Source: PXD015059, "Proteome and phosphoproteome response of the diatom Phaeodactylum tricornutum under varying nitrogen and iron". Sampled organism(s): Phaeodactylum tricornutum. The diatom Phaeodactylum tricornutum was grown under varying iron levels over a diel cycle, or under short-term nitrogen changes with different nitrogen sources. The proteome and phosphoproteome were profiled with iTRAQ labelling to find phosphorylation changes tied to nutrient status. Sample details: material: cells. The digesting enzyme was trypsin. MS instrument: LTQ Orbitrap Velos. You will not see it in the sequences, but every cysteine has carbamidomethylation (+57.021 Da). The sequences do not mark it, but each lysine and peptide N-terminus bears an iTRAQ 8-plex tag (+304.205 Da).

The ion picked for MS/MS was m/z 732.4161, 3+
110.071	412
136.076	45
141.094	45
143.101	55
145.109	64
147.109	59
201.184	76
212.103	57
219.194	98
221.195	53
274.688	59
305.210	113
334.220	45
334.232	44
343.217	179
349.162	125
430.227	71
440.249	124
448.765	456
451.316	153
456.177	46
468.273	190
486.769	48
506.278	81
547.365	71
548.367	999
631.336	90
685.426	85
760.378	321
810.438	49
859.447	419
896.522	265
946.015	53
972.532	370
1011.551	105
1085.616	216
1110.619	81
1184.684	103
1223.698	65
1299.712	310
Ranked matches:
- YYEVILVDPNHPK [0.99]
Mods: only the fixed ones; Monoisotopic mass: 2194.2248 Da; From protein: Ribosomal protein L15 (PHATR_25714, B5Y502); Measured neutral mass: 2194.226 Da
Marked peaks: 451.316: y1, 548.367: y2, 274.688: y2++, 685.426: y3, 343.217: y3++, 896.522: y5, 448.765: y5++, 1011.551: y6, 506.278: y6++, 1110.619: y7, 1223.698: y8, 468.273: b1, 631.336: b2, 760.378: b3, 859.447: b4, 972.532: b5, 1085.616: b6, 1184.684: b7, 1299.712: b8, 440.249: y5-NH3++, 212.103: int(PN), 349.162: int(PNH), 110.071: immonium H, 136.076: immonium Y, 305.210: cleaved tag